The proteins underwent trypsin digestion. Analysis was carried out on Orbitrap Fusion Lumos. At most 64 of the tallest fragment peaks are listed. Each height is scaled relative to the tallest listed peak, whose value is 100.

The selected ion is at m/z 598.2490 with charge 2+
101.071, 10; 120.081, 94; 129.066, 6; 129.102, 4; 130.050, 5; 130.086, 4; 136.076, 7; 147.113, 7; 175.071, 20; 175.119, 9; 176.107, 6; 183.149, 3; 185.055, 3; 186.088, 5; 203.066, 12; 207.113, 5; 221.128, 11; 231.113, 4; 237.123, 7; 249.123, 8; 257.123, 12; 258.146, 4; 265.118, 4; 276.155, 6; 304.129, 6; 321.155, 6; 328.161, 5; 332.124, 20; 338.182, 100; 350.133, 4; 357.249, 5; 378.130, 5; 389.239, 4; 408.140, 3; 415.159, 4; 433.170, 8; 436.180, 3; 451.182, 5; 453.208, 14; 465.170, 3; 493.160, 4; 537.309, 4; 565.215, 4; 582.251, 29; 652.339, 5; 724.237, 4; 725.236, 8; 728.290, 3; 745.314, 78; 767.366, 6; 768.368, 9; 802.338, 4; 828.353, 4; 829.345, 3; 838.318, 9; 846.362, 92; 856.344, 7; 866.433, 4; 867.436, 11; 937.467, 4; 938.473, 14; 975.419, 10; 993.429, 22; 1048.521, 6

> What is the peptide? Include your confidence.
  DSFTYEDYR | 99%

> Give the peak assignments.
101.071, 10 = none; 120.081, 94 = immonium F; 129.066, 6 = none; 129.102, 4 = none; 130.050, 5 = none; 130.086, 4 = none; 136.076, 7 = immonium Y; 147.113, 7 = none; 175.071, 20 = a2+; 175.119, 9 = y1+; 176.107, 6 = none; 183.149, 3 = none; 185.055, 3 = b2-H2O+; 186.088, 5 = none; 203.066, 12 = b2+; 207.113, 5 = none; 221.128, 11 = int(FT-CO); 231.113, 4 = int(FT-H2O); 237.123, 7 = int(TY-CO); 249.123, 8 = int(FT); 257.123, 12 = none; 258.146, 4 = none; 265.118, 4 = int(TY); 276.155, 6 = none; 304.129, 6 = none; 321.155, 6 = y2-NH3+; 328.161, 5 = none; 332.124, 20 = b3-H2O+; 338.182, 100 = y2+; 350.133, 4 = b3+; 357.249, 5 = none; 378.130, 5 = none; 389.239, 4 = none; 408.140, 3 = int(YED); 415.159, 4 = none; 433.170, 8 = b4-H2O+; 436.180, 3 = y3-NH3+; 451.182, 5 = b4+; 453.208, 14 = y3+; 465.170, 3 = none; 493.160, 4 = none; 537.309, 4 = none; 565.215, 4 = none; 582.251, 29 = y4+; 652.339, 5 = none; 724.237, 4 = none; 725.236, 8 = none; 728.290, 3 = y5-NH3+; 745.314, 78 = y5+; 767.366, 6 = none; 768.368, 9 = none; 802.338, 4 = none; 828.353, 4 = y6-H2O+; 829.345, 3 = none; 838.318, 9 = none; 846.362, 92 = y6+; 856.344, 7 = none; 866.433, 4 = none; 867.436, 11 = none; 937.467, 4 = none; 938.473, 14 = none; 975.419, 10 = y7-H2O+; 993.429, 22 = y7+; 1048.521, 6 = none

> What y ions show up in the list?
y1, y2, y3, y4, y5, y6 and y7.

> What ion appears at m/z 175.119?
The ion at m/z 175.119 is y1+, corresponding to the last residue (R), charge 1+.

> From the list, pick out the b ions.
b2, b3 and b4.